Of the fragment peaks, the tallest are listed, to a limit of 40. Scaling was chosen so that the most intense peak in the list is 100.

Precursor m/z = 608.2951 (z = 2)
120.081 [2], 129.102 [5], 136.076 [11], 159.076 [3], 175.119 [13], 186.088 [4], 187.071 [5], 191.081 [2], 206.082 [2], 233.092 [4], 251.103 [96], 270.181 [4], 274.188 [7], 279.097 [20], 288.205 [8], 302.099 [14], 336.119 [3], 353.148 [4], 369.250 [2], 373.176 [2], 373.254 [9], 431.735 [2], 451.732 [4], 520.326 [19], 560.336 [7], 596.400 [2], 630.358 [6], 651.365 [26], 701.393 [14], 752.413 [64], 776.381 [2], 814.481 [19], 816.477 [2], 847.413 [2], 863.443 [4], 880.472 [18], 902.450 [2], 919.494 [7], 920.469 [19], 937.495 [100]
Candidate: DYGQTMFVVR (high)
Molecular formula: C54H82N14O16S
Share of listed intensity explained: 78%
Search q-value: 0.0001
Matched peaks: y8 = 937.495, a2 = 251.103, y6 = 752.413, y5 = 651.365, b2 = 279.097, y8-NH3 = 920.469, y4 = 520.326, y7 = 880.472, y1 = 175.119, immonium Y = 136.076, y3 = 373.254, y2 = 274.188, y7-NH3 = 863.443, int GQ = 186.088, b3 = 336.119, immonium F = 120.081, y7-H2O 2+ = 431.735

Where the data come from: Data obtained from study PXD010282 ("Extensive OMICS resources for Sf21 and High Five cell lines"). Organisms in this study: Spodoptera frugiperda and Trichoplusia ni. Recorded for this sample: strain: High Five; material: cells; extract: tryptic peptides, high pH reversed-phase prefractionated; method: MaxQuant Andromeda peak list, HCD FTMS. Protease for the digest: trypsin. Peaks come from MaxQuant's processed lists, in which most multiply charged fragments are given as 1+.